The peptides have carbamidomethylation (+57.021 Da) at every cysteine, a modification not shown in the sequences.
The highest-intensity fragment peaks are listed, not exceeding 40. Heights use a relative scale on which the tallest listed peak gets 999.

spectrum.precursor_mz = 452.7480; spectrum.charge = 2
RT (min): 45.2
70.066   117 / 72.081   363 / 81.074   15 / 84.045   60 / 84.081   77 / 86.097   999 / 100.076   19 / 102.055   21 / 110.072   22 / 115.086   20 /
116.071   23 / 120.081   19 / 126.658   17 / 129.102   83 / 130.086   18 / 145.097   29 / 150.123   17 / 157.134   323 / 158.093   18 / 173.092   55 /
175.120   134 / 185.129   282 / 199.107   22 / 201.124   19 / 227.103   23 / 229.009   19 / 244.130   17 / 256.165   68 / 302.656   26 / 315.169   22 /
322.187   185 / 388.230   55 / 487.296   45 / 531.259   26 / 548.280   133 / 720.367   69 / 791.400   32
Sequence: LAATPEFR, 99%
Calculated mass: 903.4814 Da | Mass error: +0.0 ppm | Explained intensity: 75% | Bonds covered: 6 of 7 | Measured neutral mass: 903.481 Da | Order taken from the database: P5-E6
Fragment ions: 70.066 = immonium P | 84.045 = immonium E-H2O | 86.097 = immonium L/I | 102.055 = immonium E | 120.081 = immonium F | 145.097 = int AT-CO | 157.134 = a2 | 158.093 = y1-NH3 | 173.092 = int AT | 175.120 = y1 | 185.129 = b2 | 199.107 = int TP | 227.103 = int PE | 244.130 = int AAT | 256.165 = b3 | 322.187 = y2 | 531.259 = y4-NH3 | 548.280 = y4 | 720.367 = y6 | 791.400 = y7

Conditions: Species sampled: Microbacterium sp. LEw-1055. Experimental condition: strain: Viu22. enzyme=trypsin. The mass spectrometer used for acquisition was Q Exactive HF.